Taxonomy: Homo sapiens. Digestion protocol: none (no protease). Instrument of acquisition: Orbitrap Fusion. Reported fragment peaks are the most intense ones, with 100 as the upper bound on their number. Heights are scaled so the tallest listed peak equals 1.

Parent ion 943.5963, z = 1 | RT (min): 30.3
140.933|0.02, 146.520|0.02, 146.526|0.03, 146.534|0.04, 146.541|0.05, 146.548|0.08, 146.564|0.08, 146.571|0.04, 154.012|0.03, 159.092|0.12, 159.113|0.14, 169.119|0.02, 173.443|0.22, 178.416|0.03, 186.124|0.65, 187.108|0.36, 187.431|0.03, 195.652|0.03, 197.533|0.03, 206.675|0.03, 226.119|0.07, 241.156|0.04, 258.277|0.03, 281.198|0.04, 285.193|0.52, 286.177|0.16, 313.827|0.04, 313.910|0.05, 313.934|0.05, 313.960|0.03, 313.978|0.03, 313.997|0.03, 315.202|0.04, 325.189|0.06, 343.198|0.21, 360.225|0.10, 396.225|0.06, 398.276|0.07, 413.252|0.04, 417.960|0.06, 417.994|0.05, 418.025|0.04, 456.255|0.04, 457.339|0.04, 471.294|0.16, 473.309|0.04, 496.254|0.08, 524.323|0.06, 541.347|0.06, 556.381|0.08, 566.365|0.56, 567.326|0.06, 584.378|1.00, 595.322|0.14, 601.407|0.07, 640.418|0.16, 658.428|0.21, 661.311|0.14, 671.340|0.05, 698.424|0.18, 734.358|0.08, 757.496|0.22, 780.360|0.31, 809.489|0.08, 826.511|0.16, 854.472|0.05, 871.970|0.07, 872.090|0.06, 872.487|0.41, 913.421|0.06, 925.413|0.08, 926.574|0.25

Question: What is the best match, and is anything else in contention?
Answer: SVVGKINKV
Confidence: very high

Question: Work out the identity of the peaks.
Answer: {"b6": 584.378, "int. GK": 186.124, "b6-H2O": 566.365, "int. VGK": 285.193, "b2": 187.108, "precursor-NH3": 926.574, "y7": 757.496, "y6": 658.428, "b4": 343.198, "b7": 698.424, "b5": 471.294, "b3": 286.177, "b8": 826.511, "a2": 159.113, "y3": 360.225, "a6": 556.381, "b8-NH3": 809.489, "y5": 601.407, "int. VGKI": 398.276, "b4-H2O": 325.189, "y4": 473.309, "a4": 315.202, "int. GKIN": 413.252}

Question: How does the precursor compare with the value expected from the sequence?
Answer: Calculated m/z: 943.5935; error: +3.0 ppm.

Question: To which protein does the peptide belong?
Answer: Thrombospondin-3 (THBS3, P49746), residues 88 to 96.